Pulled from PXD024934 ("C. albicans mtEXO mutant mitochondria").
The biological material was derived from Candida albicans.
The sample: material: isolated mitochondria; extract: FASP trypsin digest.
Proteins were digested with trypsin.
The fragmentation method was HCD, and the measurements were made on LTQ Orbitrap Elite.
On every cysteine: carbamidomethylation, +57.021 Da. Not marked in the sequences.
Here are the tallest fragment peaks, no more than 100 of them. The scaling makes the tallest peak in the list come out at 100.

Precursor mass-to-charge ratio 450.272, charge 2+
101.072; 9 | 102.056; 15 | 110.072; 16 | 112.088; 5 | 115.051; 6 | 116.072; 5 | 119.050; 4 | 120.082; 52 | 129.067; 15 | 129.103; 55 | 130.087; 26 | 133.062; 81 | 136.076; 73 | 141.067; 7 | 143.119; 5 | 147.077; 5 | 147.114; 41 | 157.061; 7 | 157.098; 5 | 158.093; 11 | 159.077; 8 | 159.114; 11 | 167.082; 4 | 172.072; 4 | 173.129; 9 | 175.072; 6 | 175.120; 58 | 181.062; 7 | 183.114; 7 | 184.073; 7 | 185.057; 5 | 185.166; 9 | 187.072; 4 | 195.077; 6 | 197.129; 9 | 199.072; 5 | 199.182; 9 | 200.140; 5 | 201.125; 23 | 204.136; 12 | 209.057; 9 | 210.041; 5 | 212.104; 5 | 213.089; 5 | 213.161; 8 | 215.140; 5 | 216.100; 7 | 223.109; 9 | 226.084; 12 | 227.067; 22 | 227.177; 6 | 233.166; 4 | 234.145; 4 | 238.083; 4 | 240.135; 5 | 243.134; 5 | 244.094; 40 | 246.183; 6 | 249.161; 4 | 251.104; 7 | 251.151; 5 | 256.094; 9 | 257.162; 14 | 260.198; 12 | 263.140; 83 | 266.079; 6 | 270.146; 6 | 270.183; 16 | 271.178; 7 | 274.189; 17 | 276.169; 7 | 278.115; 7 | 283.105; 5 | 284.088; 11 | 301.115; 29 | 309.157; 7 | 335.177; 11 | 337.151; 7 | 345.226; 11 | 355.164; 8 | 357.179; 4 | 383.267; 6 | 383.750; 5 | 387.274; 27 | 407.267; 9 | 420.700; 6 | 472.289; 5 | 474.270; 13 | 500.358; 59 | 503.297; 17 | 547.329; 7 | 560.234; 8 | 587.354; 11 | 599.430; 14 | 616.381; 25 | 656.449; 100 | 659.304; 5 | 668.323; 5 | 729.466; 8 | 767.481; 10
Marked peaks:
175.120	y1 +R
274.189	y2 +V
387.274	y3 +I
500.358	y4 +L
599.430	y5 +V
656.449	y6 +G
244.094	b2 +DQ
301.115	b3 +G
158.093	y1-NH3
257.162	y2-NH3
767.481	y7-NH3
226.084	b2-H2O
227.067	b2-NH3
283.105	b3-H2O
284.088	b3-NH3
216.100	a2
270.183	int(GVL)
383.267	int(GVLI)
101.072	Imm-Q
112.088	Imm-R-NH3
Match: DQGVLIVR
How sure: almost certain
PTMs: none | Chemical formula: C39H70N12O12 | Calculated mass: 898.5236 Da | Explained intensity: 33% | Bond coverage: 6 of 7 | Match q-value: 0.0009 | Order not fixed by the main ion series: D1-Q2